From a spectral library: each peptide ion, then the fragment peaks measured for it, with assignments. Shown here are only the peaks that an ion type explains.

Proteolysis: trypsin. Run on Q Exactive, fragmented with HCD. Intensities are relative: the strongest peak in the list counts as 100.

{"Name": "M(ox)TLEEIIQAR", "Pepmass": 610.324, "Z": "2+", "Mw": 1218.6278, "ions": [[86.097, 100, "L/I immonium"], [101.071, 6, "Q immonium"], [102.055, 15, "E immonium"], [158.092, 4, "y1-NH3"], [175.119, 27, "y1"], [185.092, 12, "b2-CH4SO"], [187.144, 7, "int(TL-CO)"], [197.128, 16, "int(TL-H2O)"], [199.180, 6, "int(II-CO)"], [215.139, 12, "int(TL)"], [221.095, 34, "a2"], [225.123, 12, "int(LE-H2O)"], [227.175, 3, "int(II)"], [229.130, 3, "y2-NH3"], [231.080, 12, "b2-H2O"], [242.149, 5, "int(IQ)"], [243.134, 10, "int(LE)"], [246.156, 16, "y2"], [249.090, 76, "b2"], [259.092, 5, "int(EE)"], [298.175, 6, "b3-CH4SO"], [334.179, 4, "a3"], [344.163, 11, "b3-H2O"], [354.166, 6, "int(LEE-H2O)"], [357.187, 5, "y3-NH3"], [362.174, 20, "b3"], [372.176, 7, "int(LEE)"], [374.214, 28, "y3"], [473.203, 4, "b4-H2O"], [487.298, 44, "y4"], [491.217, 5, "b4"], [527.798, 5, "y9-H2O 2+"], [600.382, 37, "y5"], [620.259, 5, "b5"], [711.416, 3, "y6-H2O"], [729.425, 56, "y6"], [840.457, 11, "y7-H2O"], [858.467, 90, "y7"], [971.551, 53, "y8"], [1054.591, 3, "y9-H2O"], [1072.600, 13, "y9"]]}
Match probability: 99%

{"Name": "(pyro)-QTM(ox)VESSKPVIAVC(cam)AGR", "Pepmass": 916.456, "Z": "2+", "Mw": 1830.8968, "ions": [[175.119, 3, "y1"], [197.129, 2, "int(PV)"], [198.124, 1, "int(SK-H2O)"], [216.134, 5, "int(SK)"], [229.119, 3, "int(VE)"], [232.140, 3, "y2"], [285.156, 1, "int(SSK-H2O)"], [298.140, 2, "int(VES-H2O)"], [303.165, 2, "int(SSK)"], [303.181, 3, "y3"], [310.212, 1, "int(PVI)"], [316.150, 3, "int(VES)"], [342.112, 18, "b3-H2O"], [360.122, 35, "b3"], [376.154, 2, "int(M(ox)VE)"], [381.250, 2, "int(PVIA)"], [395.193, 11, "b4-CH4SO"], [431.196, 18, "a4"], [446.182, 2, "y4-NH3"], [459.191, 23, "b4"], [463.209, 11, "y4"], [471.764, 2, "y9 2+"], [524.236, 8, "b5-CH4SO"], [535.810, 3, "y10 2+"], [562.278, 6, "y5"], [588.234, 12, "b5"], [611.268, 2, "b6-CH4SO"], [622.842, 4, "y12 2+"], [623.343, 4, "y12 2+ 13C"], [633.314, 17, "y6"], [657.256, 2, "b6-H2O"], [675.266, 2, "b6"], [687.360, 4, "y13 2+"], [736.898, 2, "y14 2+"], [744.288, 1, "b7-H2O"], [746.397, 9, "y7"], [845.467, 3, "y8"], [884.457, 53, "prec-CH4SO 2+"], [907.453, 3, "prec-H2O 2+"], [942.519, 100, "y9"], [1070.616, 10, "y10"], [1157.647, 11, "y11"], [1199.596, 2, "b11"], [1244.679, 21, "y12"], [1373.722, 10, "y13"], [1472.793, 1, "y14"]]}
Match probability: 99%